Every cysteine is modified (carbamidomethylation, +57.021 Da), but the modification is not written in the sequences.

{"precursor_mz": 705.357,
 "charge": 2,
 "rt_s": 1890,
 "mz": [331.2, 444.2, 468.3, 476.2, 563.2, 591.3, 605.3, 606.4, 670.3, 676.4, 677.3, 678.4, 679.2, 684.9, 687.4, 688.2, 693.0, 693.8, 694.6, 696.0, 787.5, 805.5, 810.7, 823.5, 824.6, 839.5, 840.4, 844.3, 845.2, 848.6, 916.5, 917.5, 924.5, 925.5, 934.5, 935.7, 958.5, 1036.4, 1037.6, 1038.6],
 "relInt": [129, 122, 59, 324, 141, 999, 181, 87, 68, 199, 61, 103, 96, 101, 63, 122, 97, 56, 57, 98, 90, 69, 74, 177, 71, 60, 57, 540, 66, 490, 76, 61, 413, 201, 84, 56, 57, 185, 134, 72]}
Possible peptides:
  EGSVITFAEPFGR 99%
Mods: none
Elemental formula: C64H96N16O20
Theoretical neutral mass: 1408.6987 Da
Measured neutral mass: 1408.699 Da
Residues whose order the peaks leave open: E1-V4, P10-R13
Labelled peaks:
468.3	b5-H2O
476.2	y4
605.3	y5
606.4	y5 M+1
676.4	y6
677.3	y6 M+1
787.5	b8-H2O
823.5	y7
824.6	y7 M+1
916.5	b9-H2O
924.5	y8
925.5	y8 M+1
934.5	b9
935.7	b9 M+1
1037.6	y9
1038.6	y9 M+1

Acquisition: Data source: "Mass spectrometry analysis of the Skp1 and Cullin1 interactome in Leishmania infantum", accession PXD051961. Taxonomy: Leishmania infantum. Sample conditions: material: promastigote cells; genotype: 3xmyc-mCherry::SKP1 tagged; treatment: anti-myc pull-down, bait SKP1; extract: anti-myc immunoprecipitate, on-bead tryptic digest. Digested with trypsin. Peptides were fragmented with CID and the spectra were recorded on LTQ Orbitrap Velos. Fragment masses are of low resolution, good to about 0.5 m/z.